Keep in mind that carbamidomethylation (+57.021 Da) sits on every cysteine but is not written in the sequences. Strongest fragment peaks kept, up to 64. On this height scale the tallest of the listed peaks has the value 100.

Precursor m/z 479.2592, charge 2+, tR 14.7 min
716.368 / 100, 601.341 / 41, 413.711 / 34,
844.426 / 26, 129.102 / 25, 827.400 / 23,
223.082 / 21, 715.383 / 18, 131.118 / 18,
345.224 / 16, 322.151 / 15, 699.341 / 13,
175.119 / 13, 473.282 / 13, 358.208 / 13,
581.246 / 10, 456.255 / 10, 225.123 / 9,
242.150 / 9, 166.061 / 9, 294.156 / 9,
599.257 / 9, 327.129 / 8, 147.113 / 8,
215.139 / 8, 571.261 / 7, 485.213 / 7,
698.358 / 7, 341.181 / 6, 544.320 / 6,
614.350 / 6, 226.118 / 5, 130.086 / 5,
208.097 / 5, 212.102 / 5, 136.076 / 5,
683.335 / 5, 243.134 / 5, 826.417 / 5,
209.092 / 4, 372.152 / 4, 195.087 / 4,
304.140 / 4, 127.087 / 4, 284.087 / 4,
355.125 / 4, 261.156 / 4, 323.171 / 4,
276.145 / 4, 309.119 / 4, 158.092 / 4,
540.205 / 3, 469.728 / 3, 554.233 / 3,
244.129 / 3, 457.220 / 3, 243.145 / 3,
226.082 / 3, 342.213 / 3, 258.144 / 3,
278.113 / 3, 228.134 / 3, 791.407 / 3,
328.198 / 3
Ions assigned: y1 = 175.12, y3 = 345.22, y4 = 473.28, y5 = 544.32, y6 = 601.34, y7 = 716.37, y8 = 844.43, b2 = 242.15, y1-NH3 = 158.09, y3-NH3 = 328.20, y4-NH3 = 456.26, y7-NH3 = 699.34, y8-NH3 = 827.40, b2-NH3 = 225.12, internal-QN[Deamidated]GA = 372.15
Ranked matches:
- IQN[Deamidated]GAQGIR, confident, 99%
Elemental formula: C39H68N14O14 | Calculated monoisotopic mass: 956.5039 Da | Mass error: -0.1 ppm | Explained intensity: 45% | Taxon: Homo sapiens | Measured neutral mass: 956.504 Da | Residues the ladder does not order: G7-I8

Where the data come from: Organism: Homo sapiens. Sample conditions: clinical group: histologically normal; time: fetal; material: ovary; extract: basic reversed-phase peptide fractionation; method: basic reversed-phase fractionation, LTQ Orbitrap Elite; fraction: 24. The digesting enzyme was trypsin. Frag. method: HCD.